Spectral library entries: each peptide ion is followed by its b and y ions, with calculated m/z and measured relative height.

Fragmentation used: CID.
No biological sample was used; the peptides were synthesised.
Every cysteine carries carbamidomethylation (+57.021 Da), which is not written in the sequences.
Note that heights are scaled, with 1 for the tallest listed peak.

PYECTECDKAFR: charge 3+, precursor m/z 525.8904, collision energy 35
• 175.119;0.02 <y1>
• 261.123;0.13 <b2>
• 318.677;0.02 <y5 2+>
• 322.187;0.03 <y2>
• 390.166;0.08 <b3>
• 393.224;0.10 <y3>
• 398.692;0.10 <y6 2+>
• 463.213;0.03 <y7 2+>
• 513.737;0.10 <y8 2+>
• 521.319;0.05 <y4>
• 550.197;0.02 <b4>
• 593.753;0.35 <y9 2+>
• 636.346;0.05 <y5>
• 651.244;0.03 <b5>
• 658.274;1.00 <y10 2+>
• 739.806;0.87 <y11 2+>
• 780.287;0.03 <b6>
• 796.377;0.06 <y6>
• 925.420;0.02 <y7>
• 1026.467;0.02 <y8>
• 1055.344;0.02 <b8>

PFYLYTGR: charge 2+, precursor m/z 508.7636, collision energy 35
• 232.140;0.02 <y2>
• 245.128;0.34 <b2>
• 333.188;0.11 <y3>
• 408.192;0.32 <b3>
• 460.237;0.01 <y7 2+>
• 496.251;0.45 <y4>
• 521.276;0.08 <b4>
• 609.336;0.35 <y5>
• 684.339;0.05 <b5>
• 772.399;1.00 <y6>
• 919.467;0.12 <y7>

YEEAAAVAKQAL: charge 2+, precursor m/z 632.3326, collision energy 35
• 203.139;0.04 <y2>
• 293.113;0.12 <b2>
• 331.198;0.06 <y3>
• 422.156;0.08 <b3>
• 459.293;0.28 <y4>
• 467.237;0.01 <b9 2+>
• 486.280;0.02 <y10 2+>
• 493.193;0.13 <b4>
• 530.330;0.48 <y5>
• 531.267;0.57 <b10 2+>
• 550.801;0.02 <y11 2+>
• 564.230;0.14 <b5>
• 566.785;1.00 <b11 2+>
• 635.267;0.02 <b6>
• 700.435;0.28 <y7>
• 734.336;0.33 <b7>
• 771.472;0.17 <y8>
• 805.373;0.24 <b8>
• 842.509;0.09 <y9>
• 933.468;0.12 <b9>
• 971.552;0.12 <y10>
• 1061.526;0.24 <b10>
• 1132.563;0.08 <b11>

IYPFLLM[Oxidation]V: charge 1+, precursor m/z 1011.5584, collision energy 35
• 374.207;0.02 <b3>
• 378.206;0.02 <y3>
• 491.290;0.03 <y4>
• 521.276;0.02 <b4>
• 634.360;0.12 <b5>
• 735.411;1.00 <y6>
• 747.444;0.31 <b6>
• 894.479;0.29 <b7>
• 898.474;0.02 <y7>

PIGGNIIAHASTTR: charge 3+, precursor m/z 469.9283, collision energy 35
• 211.144;0.06 <b2>
• 336.675;0.04 <y6 2+>
• 372.193;0.02 <y7 2+>
• 377.214;0.01 <y3>
• 428.735;0.02 <y8 2+>
• 437.251;0.06 <b9 2+>
• 439.230;0.01 <b5>
• 464.246;0.05 <y4>
• 485.277;0.01 <y9 2+>
• 535.283;0.08 <y5>
• 552.314;0.04 <b6>
• 570.810;0.02 <y11 2+>
• 599.320;1.00 <y12 2+>
• 655.862;0.20 <y13 2+>
• 665.398;0.01 <b7>
• 672.342;0.05 <y6>
• 736.435;0.01 <b8>
• 743.379;0.06 <y7>
• 856.464;0.03 <y8>

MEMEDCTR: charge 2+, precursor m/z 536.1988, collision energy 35
• 175.119;0.02 <y1>
• 261.090;0.36 <b2>
• 276.167;0.03 <y2>
• 392.131;0.08 <b3>
• 406.157;0.10 <y6 2+>
• 436.197;0.10 <y3>
• 470.679;0.02 <y7 2+>
• 521.173;0.09 <b4>
• 551.224;0.18 <y4>
• 636.200;0.05 <b5>
• 680.267;0.30 <y5>
• 796.231;0.01 <b6>
• 811.307;1.00 <y6>
• 897.279;0.02 <b7>
• 940.350;0.12 <y7>

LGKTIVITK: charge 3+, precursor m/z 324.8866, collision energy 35
• 147.113;0.07 <y1>
• 171.113;0.01 <b2>
• 181.126;0.13 <y3 2+>
• 230.660;0.27 <y4 2+>
• 248.160;0.22 <y2>
• 257.173;0.06 <b5 2+>
• 287.202;0.01 <y5 2+>
• 299.208;0.02 <b3>
• 306.708;0.39 <b6 2+>
• 361.245;1.00 <y3>
• 363.250;0.07 <b7 2+>
• 400.255;0.04 <b4>
• 401.773;0.06 <y7 2+>
• 430.284;0.88 <y8 2+>
• 460.313;0.24 <y4>
• 513.340;0.20 <b5>
• 612.408;0.11 <b6>

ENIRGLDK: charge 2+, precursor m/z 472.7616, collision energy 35
• 147.113;0.21 <y1>
• 216.626;0.05 <y4 2+>
• 244.093;0.16 <b2>
• 257.143;0.05 <b4 2+>
• 262.140;0.12 <y2>
• 285.653;0.07 <b5 2+>
• 294.677;0.05 <y5 2+>
• 342.195;0.05 <b6 2+>
• 351.219;0.07 <y6 2+>
• 357.177;0.12 <b3>
• 375.224;0.14 <y3>
• 399.709;0.12 <b7 2+>
• 408.240;0.40 <y7 2+>
• 432.245;0.21 <y4>
• 513.278;0.16 <b4>
• 570.299;0.37 <b5>
• 588.346;0.16 <y5>
• 683.383;0.21 <b6>
• 701.430;0.19 <y6>
• 798.410;0.65 <b7>
• 815.473;1.00 <y7>

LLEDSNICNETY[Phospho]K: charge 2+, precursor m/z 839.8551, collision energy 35
• 356.218;0.07 <b3>
• 390.142;0.12 <y2>
• 471.245;0.15 <b4>
• 491.190;0.26 <y3>
• 504.199;0.03 <y7 2+>
• 558.277;0.13 <b5>
• 604.736;0.04 <y9 2+>
• 620.233;0.09 <y4>
• 662.250;0.05 <y10 2+>
• 672.320;0.22 <b6>
• 726.771;0.36 <y11 2+>
• 734.276;0.50 <y5>
• 783.313;0.27 <y12 2+>
• 785.404;0.61 <b7>
• 894.306;1.00 <y6>
• 945.435;0.15 <b8>
• 1007.390;0.57 <y7>
• 1059.478;0.08 <b9>
• 1121.433;0.32 <y8>
• 1188.520;0.14 <b10>
• 1208.465;0.42 <y9>
• 1289.568;0.10 <b11>
• 1323.492;0.56 <y10>
• 1452.535;0.15 <y11>
• 1532.597;0.08 <b12>

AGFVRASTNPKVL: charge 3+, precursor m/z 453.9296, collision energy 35
• 228.663;0.06 <y4 2+>
• 231.170;0.10 <y2>
• 266.156;0.02 <b5 2+>
• 276.134;0.10 <b3>
• 285.684;0.10 <y5 2+>
• 301.674;0.04 <b6 2+>
• 336.208;0.10 <y6 2+>
• 345.190;0.12 <b7 2+>
• 359.265;0.04 <y3>
• 375.203;0.06 <b4>
• 379.724;0.04 <y7 2+>
• 395.714;0.12 <b8 2+>
• 415.243;0.04 <y8 2+>
• 456.318;0.02 <y4>
• 493.293;0.23 <y9 2+>
• 501.262;0.04 <b10 2+>
• 531.304;0.04 <b5>
• 542.827;0.60 <y10 2+>
• 565.309;0.13 <b11 2+>
• 570.361;0.25 <y5>
• 602.341;0.06 <b6>
• 614.844;1.00 <b12 2+>
• 616.362;0.88 <y11 2+>
• 644.872;0.77 <y12 2+>
• 671.409;0.12 <y6>
• 689.373;0.08 <b7>
• 790.421;0.06 <b8>
• 904.464;0.04 <b9>

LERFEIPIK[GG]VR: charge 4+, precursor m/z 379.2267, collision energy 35
• 175.119;0.06 <y1>
• 243.134;0.17 <b2>
• 258.666;0.05 <y3 2+>
• 274.187;0.32 <y2>
• 280.520;0.01 <y6 3+>
• 315.208;0.03 <y4 2+>
• 338.177;0.10 <b5 2+>
• 363.735;1.00 <y5 2+>
• 394.719;0.30 <b6 2+>
• 399.235;0.02 <b3>
• 414.240;0.17 <b9 3+>
• 420.277;0.05 <y6 2+>
• 424.591;0.06 <y9 3+>
• 443.245;0.26 <b7 2+>
• 447.263;0.03 <b10 3+>
• 467.605;0.88 <y10 3+>
• 499.787;0.07 <b8 2+>
• 516.325;0.21 <y3>
• 546.303;0.03 <b4>
• 629.409;0.02 <y4>
• 675.346;0.19 <b5>
• 726.462;0.01 <y5>
• 788.430;0.12 <b6>

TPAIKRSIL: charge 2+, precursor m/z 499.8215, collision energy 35
• 199.108;0.14 <b2>
• 245.186;0.02 <y2>
• 270.145;0.21 <b3>
• 308.711;0.02 <y5 2+>
• 334.216;0.02 <b6 2+>
• 365.253;0.09 <y6 2+>
• 377.732;0.03 <b7 2+>
• 383.229;0.24 <b4>
• 400.771;1.00 <y7 2+>
• 434.274;0.84 <b8 2+>
• 449.298;0.80 <y8 2+>
• 488.319;0.17 <y4>
• 511.324;0.01 <b5>
• 616.414;0.54 <y5>
• 667.425;0.04 <b6>
• 729.498;0.39 <y6>
• 754.457;0.03 <b7>
• 800.535;0.27 <y7>
• 867.541;0.03 <b8>
• 897.588;0.01 <y8>